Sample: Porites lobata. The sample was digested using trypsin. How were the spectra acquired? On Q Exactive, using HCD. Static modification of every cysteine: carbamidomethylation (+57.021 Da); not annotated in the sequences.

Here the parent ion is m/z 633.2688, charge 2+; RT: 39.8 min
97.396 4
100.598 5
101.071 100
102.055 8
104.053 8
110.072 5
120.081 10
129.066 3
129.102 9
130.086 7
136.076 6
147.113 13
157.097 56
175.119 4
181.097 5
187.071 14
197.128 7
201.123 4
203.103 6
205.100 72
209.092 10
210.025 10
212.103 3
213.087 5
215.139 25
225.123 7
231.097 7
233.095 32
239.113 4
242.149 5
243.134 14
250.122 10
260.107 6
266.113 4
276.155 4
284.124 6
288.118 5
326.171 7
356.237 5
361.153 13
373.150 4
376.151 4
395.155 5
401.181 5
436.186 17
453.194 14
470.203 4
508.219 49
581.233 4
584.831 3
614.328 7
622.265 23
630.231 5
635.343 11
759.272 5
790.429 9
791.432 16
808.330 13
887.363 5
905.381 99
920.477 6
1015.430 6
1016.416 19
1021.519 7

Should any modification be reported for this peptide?
Negative.

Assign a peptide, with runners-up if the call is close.
TMQPGEWCEK
Confidence: 99%

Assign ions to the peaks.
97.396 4 unknown
100.598 5 unknown
101.071 100 imm. Q
102.055 8 imm. E
104.053 8 imm. M
110.072 5 unknown
120.081 10 unknown
129.066 3 unknown
129.102 9 y1-H2O
130.086 7 y1-NH3
136.076 6 unknown
147.113 13 y1
157.097 56 unknown
175.119 4 unknown
181.097 5 unknown
187.071 14 int(GE)
197.128 7 unknown
201.123 4 unknown
203.103 6 unknown
205.100 72 a2
209.092 10 unknown
210.025 10 unknown
212.103 3 unknown
213.087 5 unknown
215.139 25 unknown
225.123 7 unknown
231.097 7 unknown
233.095 32 b2
239.113 4 unknown
242.149 5 unknown
243.134 14 unknown
250.122 10 unknown
260.107 6 int(MQ)
266.113 4 int(PGE-H2O)
276.155 4 y2
284.124 6 int(PGE)
288.118 5 unknown
326.171 7 unknown
356.237 5 unknown
361.153 13 b3
373.150 4 int(GEW)
376.151 4 unknown
395.155 5 unknown
401.181 5 unknown
436.186 17 y3
453.194 14 y7++
470.203 4 int(PGEW)
508.219 49 y8-H2O++
581.233 4 unknown
584.831 3 unknown
614.328 7 unknown
622.265 23 y4
630.231 5 int(PGEWC)
635.343 11 unknown
759.272 5 int(PGEWCE)
790.429 9 unknown
791.432 16 unknown
808.330 13 y6
887.363 5 y7-H2O
905.381 99 y7
920.477 6 unknown
1015.430 6 y8-H2O
1016.416 19 y8-NH3
1021.519 7 unknown

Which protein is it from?
Beta/gamma crystallin 'Greek key' domain-containing protein (PLOB_00038361, A0ABN8P7V8), residues 148 to 157.

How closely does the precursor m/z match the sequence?
Theory gives m/z 633.2681; the error is then +1.1 ppm.